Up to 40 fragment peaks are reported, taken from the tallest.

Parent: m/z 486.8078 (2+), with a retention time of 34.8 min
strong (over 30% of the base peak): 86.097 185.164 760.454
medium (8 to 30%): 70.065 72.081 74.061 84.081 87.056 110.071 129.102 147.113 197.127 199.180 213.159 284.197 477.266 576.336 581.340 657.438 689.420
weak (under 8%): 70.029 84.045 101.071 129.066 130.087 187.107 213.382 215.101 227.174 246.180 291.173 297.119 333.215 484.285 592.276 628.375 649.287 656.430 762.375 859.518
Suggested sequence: IVALVGSSVK [99%]
Formula: C44H81N11O13
Calculated monoisotopic mass: 971.6015 Da
Explained intensity: 68%
Bond coverage: 8 of 9
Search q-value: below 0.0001
From protein: Na(+)-translocating NADH-quinone reductase subunit A (nqrA, A0ABY0U1D7)
Residues the ladder does not order: G6-S7
Peak assignments:
72.08 V immonium
84.08 K-NH3 immonium
86.10 L/I immonium
129.10 y1-H2O+
130.09 y1-NH3+
147.11 y1+
185.16 a2+
187.11 internal SV
213.16 b2+
246.18 y2+
284.20 b3+
333.22 y3+
477.27 y5+
576.34 y6+
689.42 y7+
760.45 y8+
859.52 y9+

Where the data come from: The specimen is from Maribacter sp. MAR_2009_72. Cells pelleted, bead-beating lysis, short SDS-PAGE run, in-gel trypsin digestion, C18 desalting; EASY-nLC 1200 with self-packed C18 column, 85 min gradient, Q Exactive HF data-dependent top 15 acquisition, label-free quantification. Peptides were produced with trypsin as the protease. Data were collected with HCD fragmentation on Q Exactive HF.